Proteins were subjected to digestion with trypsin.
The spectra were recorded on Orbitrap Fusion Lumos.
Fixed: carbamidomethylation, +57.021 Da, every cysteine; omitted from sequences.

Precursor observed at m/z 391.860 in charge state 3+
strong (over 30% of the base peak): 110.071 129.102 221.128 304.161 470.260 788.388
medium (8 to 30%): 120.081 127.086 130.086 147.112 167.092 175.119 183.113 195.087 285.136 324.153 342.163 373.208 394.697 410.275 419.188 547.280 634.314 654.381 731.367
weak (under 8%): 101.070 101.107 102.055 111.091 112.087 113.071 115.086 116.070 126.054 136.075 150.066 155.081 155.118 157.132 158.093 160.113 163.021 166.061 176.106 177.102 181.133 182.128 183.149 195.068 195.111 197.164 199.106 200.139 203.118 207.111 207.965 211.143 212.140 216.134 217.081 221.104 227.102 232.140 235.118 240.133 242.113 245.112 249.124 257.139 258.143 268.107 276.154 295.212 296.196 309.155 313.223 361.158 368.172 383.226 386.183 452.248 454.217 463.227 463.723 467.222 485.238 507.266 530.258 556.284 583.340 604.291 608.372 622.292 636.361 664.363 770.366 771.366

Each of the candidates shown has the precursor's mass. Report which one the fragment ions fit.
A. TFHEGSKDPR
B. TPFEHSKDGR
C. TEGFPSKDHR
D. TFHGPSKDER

Which one? D, TFHGPSKDER. In terms of matched b and y ions, the counts are 6 for A, 3 for B, 1 for C and 11 for D.

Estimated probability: 0.99
Annotation: 101.107 is immonium K, 102.055 is immonium E, 110.071 is immonium H, 112.087 is immonium R-NH3, 120.081 is immonium F, 127.086 is int. GP-CO, 155.081 is int. GP, 158.093 is y1-NH3, 167.092 is int. HG-CO, 175.119 is y1, 195.087 is int. HG, 216.134 is int. SK, 221.128 is a2, 242.113 is int. GPS, 249.124 is b2, 257.139 is int. FH-CO, 285.136 is int. FH, 304.161 is y2, 309.155 is y8+++, 368.172 is b3-H2O, 386.183 is b3, 394.697 is y7++, 419.188 is y3, 454.217 is y8-H2O++, 463.227 is y8++, 530.258 is y4-NH3, 547.280 is y4, 634.314 is y5, 731.367 is y6, 771.366 is y7-NH3, 788.388 is y7